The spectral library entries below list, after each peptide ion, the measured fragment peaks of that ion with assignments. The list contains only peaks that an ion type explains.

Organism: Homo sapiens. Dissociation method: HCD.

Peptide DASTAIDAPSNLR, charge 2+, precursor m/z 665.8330
145.10|4 = internal TA-CO, 159.08|21 = a2, 171.08|10 = internal ST-H2O
173.09|5 = internal TA, 175.12|10 = y1, 187.07|27 = b2
189.09|3 = internal ST, 228.14|3 = internal NL, 229.12|3 = internal ID
242.11|16 = internal AST-H2O, 256.09|14 = b3-H2O, 260.12|3 = internal AST
274.10|7 = b3, 288.20|5 = y2, 300.16|6 = internal AID
357.14|20 = b4-H2O, 375.15|4 = b4, 385.22|3 = y3-NH3
428.18|20 = b5-H2O, 446.19|8 = b5, 569.31|10 = y5-NH3
586.33|50 = y5, 639.36|4 = y6-H2O, 640.34|5 = y6-NH3
657.37|100 = y6, 755.37|3 = y7-NH3, 772.40|83 = y7
885.48|57 = y8, 956.52|31 = y9, 1057.56|10 = y10
1144.60|5 = y11
Reliability: 99%

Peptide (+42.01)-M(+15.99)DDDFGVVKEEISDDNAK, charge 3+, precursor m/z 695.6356
129.10|17 = y1-H2O, 147.11|4 = y1, 158.09|3 = internal NA-CO
162.06|12 = a1, 186.09|4 = internal NA, 190.05|100 = b1
218.15|3 = y2, 228.17|5 = internal VK, 241.08|3 = b2-CH4SO
243.13|5 = internal EI, 305.08|4 = b2, 332.19|10 = y3
346.09|7 = internal DDD, 387.19|3 = internal KEE, 447.22|14 = y4
471.14|3 = b4-CH4SO, 535.14|10 = b4, 562.25|8 = y5
624.31|4 = y11(2+), 649.28|39 = y6, 682.21|4 = b5
702.35|4 = y13(2+), 739.22|10 = b6, 762.36|19 = y7
775.89|5 = y14(2+), 838.30|6 = b7, 891.41|11 = y8
939.92|3 = y17-NH3(2+), 948.43|25 = y17(2+), 1002.43|3 = y9-H2O
1020.44|13 = y9, 1148.54|8 = y10, 1247.61|6 = y11
1323.55|4 = b11
Reliability: 99%